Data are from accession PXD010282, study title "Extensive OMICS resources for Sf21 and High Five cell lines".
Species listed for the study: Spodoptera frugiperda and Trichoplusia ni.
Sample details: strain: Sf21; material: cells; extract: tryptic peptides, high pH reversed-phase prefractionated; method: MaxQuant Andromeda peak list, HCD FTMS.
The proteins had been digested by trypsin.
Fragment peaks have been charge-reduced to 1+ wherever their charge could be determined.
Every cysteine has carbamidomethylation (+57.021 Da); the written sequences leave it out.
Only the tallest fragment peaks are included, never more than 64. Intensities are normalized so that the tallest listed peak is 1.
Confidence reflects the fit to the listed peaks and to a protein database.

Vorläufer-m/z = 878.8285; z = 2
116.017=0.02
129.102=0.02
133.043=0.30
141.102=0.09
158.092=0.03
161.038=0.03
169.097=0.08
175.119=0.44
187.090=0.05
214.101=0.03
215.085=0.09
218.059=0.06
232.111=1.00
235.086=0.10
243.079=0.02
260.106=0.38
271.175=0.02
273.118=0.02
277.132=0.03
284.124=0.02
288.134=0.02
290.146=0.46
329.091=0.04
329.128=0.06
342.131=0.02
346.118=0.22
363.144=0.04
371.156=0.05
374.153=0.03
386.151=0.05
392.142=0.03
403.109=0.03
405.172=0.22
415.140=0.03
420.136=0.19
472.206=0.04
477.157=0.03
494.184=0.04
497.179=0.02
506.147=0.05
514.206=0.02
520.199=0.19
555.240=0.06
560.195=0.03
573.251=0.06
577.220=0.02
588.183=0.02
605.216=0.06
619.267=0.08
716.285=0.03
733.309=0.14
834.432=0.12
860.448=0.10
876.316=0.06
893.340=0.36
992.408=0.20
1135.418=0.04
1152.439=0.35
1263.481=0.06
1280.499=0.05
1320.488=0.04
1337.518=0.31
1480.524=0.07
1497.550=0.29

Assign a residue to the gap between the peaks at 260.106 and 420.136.
Subtraction gives 160.030, which matches the residue mass of cysteine (C) with carbamidomethylation (160.031).

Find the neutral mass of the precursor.
Multiplying (m/z − 1.00728) by 2 gives a neutral mass of 1755.642 Da.

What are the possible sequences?
CVCGQCVCNVDDDR (0.99)

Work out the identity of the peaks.
133.043: a(1); 158.092: y(1)-17; 175.119: y(1); 218.059: int. CG; 232.111: a(2); 260.106: b(2); 273.118: y(2)-17; 290.146: y(2); 346.118: int. CGQ; 392.142: a(3); 405.172: y(3); 420.136: b(3); 477.157: b(4); 506.147: int. CGQC; 520.199: y(4); 577.220: a(5); 605.216: b(5); 619.267: y(5); 716.285: y(6)-17; 733.309: y(6); 876.316: y(7)-17; 893.340: y(7); 992.408: y(8); 1135.418: y(9)-17; 1152.439: y(9); 1263.481: y(10)-17; 1280.499: y(10); 1320.488: y(11)-17; 1337.518: y(11); 1480.524: y(12)-17; 1497.550: y(12)

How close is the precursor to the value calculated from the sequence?
The computed m/z is 878.8289; the error is therefore -0.5 ppm.

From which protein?
Integrin beta (SFRICE_000565, A0A2H1WGL4, Spodoptera frugiperda), residues 651 to 664; the same sequence is also encoded elsewhere (other genes: 1).